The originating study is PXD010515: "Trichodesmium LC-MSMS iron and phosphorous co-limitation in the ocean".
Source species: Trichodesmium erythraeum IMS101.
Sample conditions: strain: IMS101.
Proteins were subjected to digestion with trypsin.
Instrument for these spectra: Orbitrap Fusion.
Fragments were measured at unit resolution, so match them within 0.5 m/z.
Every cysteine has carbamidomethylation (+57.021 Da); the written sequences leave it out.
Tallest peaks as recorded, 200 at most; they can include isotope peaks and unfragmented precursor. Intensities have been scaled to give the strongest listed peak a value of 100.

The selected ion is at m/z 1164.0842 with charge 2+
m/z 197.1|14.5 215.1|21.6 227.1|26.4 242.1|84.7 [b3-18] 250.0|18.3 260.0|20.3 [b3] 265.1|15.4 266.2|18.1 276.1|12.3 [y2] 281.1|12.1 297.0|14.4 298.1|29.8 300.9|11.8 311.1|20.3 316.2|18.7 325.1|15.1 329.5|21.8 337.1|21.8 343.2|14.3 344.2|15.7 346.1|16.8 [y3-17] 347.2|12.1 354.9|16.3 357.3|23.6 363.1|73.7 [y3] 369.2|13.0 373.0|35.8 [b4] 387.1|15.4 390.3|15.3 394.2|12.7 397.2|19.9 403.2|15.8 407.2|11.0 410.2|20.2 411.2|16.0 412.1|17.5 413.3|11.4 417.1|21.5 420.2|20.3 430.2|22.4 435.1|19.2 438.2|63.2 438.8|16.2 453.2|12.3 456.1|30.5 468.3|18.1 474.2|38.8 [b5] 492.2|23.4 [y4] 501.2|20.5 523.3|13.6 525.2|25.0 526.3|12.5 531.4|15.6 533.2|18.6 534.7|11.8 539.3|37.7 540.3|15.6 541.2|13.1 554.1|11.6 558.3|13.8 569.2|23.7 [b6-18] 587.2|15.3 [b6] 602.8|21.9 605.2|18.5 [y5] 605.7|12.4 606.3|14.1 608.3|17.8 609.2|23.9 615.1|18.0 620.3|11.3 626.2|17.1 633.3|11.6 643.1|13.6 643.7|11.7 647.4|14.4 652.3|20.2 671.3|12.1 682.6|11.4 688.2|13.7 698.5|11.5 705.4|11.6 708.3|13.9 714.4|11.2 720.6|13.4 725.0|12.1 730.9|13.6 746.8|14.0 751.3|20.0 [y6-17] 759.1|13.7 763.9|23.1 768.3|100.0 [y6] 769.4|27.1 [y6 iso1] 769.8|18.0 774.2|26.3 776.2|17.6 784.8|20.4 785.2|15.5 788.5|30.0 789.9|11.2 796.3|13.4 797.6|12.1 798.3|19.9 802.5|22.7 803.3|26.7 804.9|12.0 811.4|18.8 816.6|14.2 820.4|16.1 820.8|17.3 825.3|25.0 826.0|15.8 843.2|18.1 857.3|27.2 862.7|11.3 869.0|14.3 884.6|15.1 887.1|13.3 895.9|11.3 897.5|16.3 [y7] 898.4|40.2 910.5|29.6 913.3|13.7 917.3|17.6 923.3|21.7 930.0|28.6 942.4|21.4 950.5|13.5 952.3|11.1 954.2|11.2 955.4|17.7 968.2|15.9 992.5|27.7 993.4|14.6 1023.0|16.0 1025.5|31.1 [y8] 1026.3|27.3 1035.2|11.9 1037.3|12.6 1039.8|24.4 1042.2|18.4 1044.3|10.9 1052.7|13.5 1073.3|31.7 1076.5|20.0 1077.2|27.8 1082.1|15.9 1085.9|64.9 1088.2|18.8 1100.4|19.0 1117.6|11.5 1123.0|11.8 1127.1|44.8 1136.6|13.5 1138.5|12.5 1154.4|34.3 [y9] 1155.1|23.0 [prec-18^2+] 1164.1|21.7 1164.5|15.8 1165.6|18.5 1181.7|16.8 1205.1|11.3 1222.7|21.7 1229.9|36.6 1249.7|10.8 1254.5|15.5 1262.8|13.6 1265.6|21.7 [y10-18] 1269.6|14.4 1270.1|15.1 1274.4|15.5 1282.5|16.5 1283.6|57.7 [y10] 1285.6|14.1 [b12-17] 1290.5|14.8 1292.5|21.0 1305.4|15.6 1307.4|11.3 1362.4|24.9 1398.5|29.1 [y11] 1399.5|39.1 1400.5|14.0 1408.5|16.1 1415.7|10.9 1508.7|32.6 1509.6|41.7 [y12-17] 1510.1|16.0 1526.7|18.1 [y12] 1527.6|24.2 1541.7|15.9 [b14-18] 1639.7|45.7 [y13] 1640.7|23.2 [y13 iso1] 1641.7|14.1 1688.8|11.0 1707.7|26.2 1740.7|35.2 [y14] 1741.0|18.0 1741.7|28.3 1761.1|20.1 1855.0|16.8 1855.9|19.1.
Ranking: {"GTTITLTLQDEEKEYIESTR": 0.99}
Elemental formula: C99H163N25O39 | Precursor error: -0.1 ppm | Intensity explained: 22% | Source protein: ATP-binding region, ATPase-like (Tery_4127, Q10X89) | Species: Trichodesmium erythraeum | Neutral mass: 2326.154 Da | Stretches of unproven order: G1-T3, T19-R20